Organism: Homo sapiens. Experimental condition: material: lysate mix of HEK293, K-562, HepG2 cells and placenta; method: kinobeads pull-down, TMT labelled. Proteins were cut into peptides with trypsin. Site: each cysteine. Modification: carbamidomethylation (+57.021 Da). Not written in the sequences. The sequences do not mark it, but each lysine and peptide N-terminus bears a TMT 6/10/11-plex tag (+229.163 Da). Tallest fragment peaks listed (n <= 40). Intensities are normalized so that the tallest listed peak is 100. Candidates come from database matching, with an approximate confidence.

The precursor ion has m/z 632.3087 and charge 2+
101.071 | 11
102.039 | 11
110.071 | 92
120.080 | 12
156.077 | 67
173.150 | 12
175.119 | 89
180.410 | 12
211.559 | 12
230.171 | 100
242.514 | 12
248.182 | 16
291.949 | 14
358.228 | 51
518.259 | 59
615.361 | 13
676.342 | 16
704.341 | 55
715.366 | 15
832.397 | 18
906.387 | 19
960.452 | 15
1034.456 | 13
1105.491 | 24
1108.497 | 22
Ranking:
1) QCWQQER, 99%
Chemical formula: C50[13C]4H83N16[15N]O16S
Calculated mass: 1262.6029 Da
Error: -0.0 ppm
Source protein: Ephrin type-A receptor 2 (EPHA2, P29317)
Species: Homo sapiens
Observed mass: 1262.603 Da
Peptide ends: one end was not made by the enzyme
Assignments: 175.119: y(1)+, 906.387: y(6)+, 358.228: b(1)+, 518.259: b(2)+, 704.341: b(3)+, 832.397: b(4)+, 960.452: b(5)+, 676.342: a(3)+, 101.071: immonium Q, 230.171: whole tag